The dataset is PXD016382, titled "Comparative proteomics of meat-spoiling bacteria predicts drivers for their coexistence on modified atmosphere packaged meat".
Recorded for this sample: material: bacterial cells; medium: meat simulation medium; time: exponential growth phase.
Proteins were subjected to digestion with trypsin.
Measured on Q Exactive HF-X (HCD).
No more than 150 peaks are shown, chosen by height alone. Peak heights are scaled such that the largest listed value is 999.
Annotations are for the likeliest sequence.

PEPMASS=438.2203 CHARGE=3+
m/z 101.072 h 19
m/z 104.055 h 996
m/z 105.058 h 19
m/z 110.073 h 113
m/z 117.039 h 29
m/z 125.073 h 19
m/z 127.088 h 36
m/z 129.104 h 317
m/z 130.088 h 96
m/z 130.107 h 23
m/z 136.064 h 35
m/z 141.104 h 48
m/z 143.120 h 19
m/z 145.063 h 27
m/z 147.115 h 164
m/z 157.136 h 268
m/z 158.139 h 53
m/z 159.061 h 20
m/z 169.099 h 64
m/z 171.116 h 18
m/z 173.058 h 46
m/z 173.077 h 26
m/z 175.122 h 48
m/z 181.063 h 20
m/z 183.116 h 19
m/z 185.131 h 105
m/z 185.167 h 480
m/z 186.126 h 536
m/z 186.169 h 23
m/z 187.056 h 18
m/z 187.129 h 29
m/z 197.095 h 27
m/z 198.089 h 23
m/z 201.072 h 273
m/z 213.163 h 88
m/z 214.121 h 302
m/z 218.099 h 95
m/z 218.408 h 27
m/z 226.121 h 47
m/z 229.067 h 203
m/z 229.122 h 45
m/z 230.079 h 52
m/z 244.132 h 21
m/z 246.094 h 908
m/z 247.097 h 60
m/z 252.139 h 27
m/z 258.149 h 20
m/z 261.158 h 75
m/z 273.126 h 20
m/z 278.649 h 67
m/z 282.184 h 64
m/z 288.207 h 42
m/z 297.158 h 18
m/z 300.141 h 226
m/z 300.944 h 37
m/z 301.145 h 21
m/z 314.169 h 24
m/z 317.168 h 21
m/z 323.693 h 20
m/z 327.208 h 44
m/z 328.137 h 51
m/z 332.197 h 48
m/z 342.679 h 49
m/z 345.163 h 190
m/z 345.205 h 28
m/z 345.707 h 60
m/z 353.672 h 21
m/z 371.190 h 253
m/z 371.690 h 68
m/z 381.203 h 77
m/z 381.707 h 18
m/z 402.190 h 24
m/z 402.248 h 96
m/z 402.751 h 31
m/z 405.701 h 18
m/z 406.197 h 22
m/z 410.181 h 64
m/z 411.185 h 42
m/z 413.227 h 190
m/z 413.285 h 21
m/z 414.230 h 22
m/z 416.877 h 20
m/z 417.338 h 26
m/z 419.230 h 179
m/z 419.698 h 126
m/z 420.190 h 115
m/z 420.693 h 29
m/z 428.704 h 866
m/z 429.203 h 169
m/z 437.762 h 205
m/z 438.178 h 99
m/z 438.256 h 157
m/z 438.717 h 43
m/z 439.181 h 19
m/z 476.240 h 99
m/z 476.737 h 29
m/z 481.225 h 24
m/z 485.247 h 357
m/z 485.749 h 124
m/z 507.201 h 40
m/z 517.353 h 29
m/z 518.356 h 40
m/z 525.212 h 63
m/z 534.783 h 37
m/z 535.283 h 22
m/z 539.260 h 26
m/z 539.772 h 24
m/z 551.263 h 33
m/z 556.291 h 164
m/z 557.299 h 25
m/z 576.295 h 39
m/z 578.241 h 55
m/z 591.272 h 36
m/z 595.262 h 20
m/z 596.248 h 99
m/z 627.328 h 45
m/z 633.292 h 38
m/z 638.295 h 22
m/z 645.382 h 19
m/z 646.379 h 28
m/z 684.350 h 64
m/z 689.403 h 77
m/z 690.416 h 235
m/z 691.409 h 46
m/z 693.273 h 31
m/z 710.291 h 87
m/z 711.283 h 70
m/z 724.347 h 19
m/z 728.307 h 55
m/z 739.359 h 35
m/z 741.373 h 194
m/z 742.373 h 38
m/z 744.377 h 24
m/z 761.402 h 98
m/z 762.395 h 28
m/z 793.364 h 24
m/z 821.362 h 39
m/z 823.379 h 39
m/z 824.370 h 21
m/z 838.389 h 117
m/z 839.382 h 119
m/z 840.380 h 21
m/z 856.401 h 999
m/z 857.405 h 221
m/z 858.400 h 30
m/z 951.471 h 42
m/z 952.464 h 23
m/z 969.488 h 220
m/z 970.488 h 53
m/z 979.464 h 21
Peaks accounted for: 147.12 -> y1; 261.16 -> y2; 332.20 -> y3; 419.23 -> y4; 556.29 -> y5; 278.65 -> y5²⁺; 627.33 -> y6; 314.17 -> y6²⁺; 684.35 -> y7; 342.68 -> y7²⁺; 741.37 -> y8; 371.19 -> y8²⁺; 246.09 -> b2; 345.16 -> b3; 129.10 -> y1-H2O; 130.09 -> y1-NH3; 244.13 -> y2-NH3; 539.26 -> y5-NH3; 724.35 -> y8-NH3; 838.39 -> y9-NH3; 419.70 -> y9-NH3²⁺; 951.47 -> y10-NH3; 476.24 -> y10-NH3²⁺; 229.07 -> b2-NH3; 328.14 -> b3-NH3; 739.36 -> b8-H2O; 218.10 -> a2; 317.17 -> a3; 327.21 -> NVI internal; 410.18 -> HSAN internal; 104.06 -> immonium M; 110.07 -> immonium H; 105.06 -> immonium M+i; 130.11 -> y1-H2O+i; 247.10 -> b2+i; 371.69 -> y8²⁺+i; 476.74 -> y10-NH3²⁺+i; 557.30 -> y5+i; 742.37 -> y8+i
Best candidate: MNVINGGAHSANK
Posterior probability: 0.90
Alternative assignments: none
Molecular formula: C53H89N19O18S
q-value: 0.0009
Precursor neutral mass: 1311.639 Da
Residues whose order the peaks leave open: M1-N2, I4-N5